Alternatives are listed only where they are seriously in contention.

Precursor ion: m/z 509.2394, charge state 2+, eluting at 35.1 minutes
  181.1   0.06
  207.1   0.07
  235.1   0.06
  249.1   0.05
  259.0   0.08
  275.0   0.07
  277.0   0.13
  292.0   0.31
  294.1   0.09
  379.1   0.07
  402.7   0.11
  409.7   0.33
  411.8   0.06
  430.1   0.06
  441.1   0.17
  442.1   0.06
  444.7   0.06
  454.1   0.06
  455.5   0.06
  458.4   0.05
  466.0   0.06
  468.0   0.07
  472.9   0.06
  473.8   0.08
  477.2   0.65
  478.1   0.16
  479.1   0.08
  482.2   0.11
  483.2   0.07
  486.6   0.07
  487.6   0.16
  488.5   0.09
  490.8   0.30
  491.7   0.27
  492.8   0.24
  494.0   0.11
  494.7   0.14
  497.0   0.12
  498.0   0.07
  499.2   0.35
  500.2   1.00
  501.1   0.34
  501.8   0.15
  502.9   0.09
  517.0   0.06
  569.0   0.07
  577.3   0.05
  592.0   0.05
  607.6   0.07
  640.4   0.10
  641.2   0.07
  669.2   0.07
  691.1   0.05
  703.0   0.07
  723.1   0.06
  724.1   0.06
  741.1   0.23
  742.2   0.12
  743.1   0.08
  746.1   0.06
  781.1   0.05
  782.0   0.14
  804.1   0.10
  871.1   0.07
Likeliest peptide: M[Oxidation]ETAQFFK
Reliability: 0.99
PTMs: oxidation on M1
Molecular formula: C46H68N10O14S
Calculated mass: 1016.4637 Da
Precursor mass error: +0.5 ppm
Intensity explained: 25%
Backbone bonds with an ion: 5 of 7
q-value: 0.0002
Measured neutral mass: 1016.464 Da
Stretches of unproven order: M1-E2, A4-Q5
Marked peaks: 249.1 a2, 259.0 b2-H2O, 277.0 b2, 294.1 y2, 441.1 y3, 442.1 y3 isotope, 500.2 precursor-H2O^2, 577.3 b5, 640.4 y5, 741.1 y6, 742.2 y6 isotope, 871.1 b7

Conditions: The digestion used trypsin. Fragmentation was done with CID. Low-resolution MS/MS; allow 0.5 m/z on fragment masses.